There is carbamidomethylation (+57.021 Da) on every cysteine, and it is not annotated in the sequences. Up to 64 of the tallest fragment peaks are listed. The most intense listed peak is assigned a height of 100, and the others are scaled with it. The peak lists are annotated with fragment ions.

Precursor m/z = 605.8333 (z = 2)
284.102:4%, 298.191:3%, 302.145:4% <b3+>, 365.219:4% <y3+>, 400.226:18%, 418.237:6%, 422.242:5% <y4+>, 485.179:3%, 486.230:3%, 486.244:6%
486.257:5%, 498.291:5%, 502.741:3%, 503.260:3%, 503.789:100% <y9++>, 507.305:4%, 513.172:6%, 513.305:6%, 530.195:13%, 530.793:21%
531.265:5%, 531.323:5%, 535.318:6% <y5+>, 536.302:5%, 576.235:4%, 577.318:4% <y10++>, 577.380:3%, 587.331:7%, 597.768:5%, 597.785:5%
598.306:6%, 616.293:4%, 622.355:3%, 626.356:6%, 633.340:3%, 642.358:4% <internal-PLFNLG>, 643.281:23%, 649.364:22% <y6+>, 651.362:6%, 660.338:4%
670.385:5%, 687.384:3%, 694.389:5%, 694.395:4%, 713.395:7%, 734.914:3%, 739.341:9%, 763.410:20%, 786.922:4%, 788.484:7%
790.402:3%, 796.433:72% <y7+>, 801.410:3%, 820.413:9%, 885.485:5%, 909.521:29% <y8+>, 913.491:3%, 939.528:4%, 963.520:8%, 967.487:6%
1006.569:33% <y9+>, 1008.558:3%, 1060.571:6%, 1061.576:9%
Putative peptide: GFPLFNLGAFK (confidence 0.99)
Mods: none
Molecular formula: C61H87N13O13
Error: -2.1 ppm
Intensity explained: 46%
Bond coverage: 8 of 10
Order not fixed by the main ion series: A9-K11

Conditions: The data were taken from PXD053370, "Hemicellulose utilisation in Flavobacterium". Species: Flavobacterium sp. F52. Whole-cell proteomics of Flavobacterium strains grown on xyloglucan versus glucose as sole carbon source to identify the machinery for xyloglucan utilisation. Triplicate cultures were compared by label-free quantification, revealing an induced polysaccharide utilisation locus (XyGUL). Recorded for this sample: strain: DSM2064 (UW101); material: whole cells; medium: minimal A medium with xyloglucan. Proteolysis: trypsin. These spectra were measured on Orbitrap Fusion.